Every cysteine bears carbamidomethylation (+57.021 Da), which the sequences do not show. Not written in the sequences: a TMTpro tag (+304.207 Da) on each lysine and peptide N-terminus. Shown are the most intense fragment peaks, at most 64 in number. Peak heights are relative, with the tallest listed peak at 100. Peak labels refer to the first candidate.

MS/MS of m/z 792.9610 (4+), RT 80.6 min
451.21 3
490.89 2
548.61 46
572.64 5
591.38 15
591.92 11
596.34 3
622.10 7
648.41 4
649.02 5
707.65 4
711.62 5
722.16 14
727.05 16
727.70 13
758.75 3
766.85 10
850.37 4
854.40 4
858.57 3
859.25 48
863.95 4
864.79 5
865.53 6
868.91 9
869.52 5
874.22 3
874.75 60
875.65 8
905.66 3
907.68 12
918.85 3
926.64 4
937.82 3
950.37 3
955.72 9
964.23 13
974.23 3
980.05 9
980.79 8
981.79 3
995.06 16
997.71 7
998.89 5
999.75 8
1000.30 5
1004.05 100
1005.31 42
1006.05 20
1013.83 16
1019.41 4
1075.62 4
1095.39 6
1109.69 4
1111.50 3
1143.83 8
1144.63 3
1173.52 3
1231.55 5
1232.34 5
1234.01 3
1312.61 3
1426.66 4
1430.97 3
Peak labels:
- y2 +PK, 548.61
- y3 +K, 980.79
- y4 +Y, 1143.83
- y7^2+ +PIV, 727.05
- y10^2+ +FCN, 937.82
- y11^2+ +N, 995.06
- y14^2+ +ELD, 1173.52
- b5^2+, 591.38
- b7^2+ +NF, 722.16
- b9^2+ +CN, 859.25
- b10^2+ +P, 907.68
- b11^2+ +I, 964.23
- b12^2+ +V, 1013.83
- b13^2+ +Y, 1095.39
- b14^3+ +K, 874.75
- y3 M+1, 981.79
- y4 M+1, 1144.63
Likeliest peptide: SKELDNFCNPIVYKPK [almost certain]
Calculated mass: 3167.8159 Da; Backbone bonds with an ion: 10 of 15; Protein's organism: Mus musculus; Precursor neutral mass: 3167.815 Da; Order not shown by the fragments: S1-K2, E3-D5, C8-N9, P15-K16

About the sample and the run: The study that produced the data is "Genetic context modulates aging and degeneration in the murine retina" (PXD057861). In terms of species, the sample is from Mus musculus. The sample: material: retina; mixed conditions: nine mouse strains at 4, 12 and 18 months, both sexes, plus pooled carrier channel. Digestion protease: trypsin. Instrument and fragmentation method: Orbitrap Eclipse, CID. Fragment masses are of low resolution, good to about 0.5 m/z.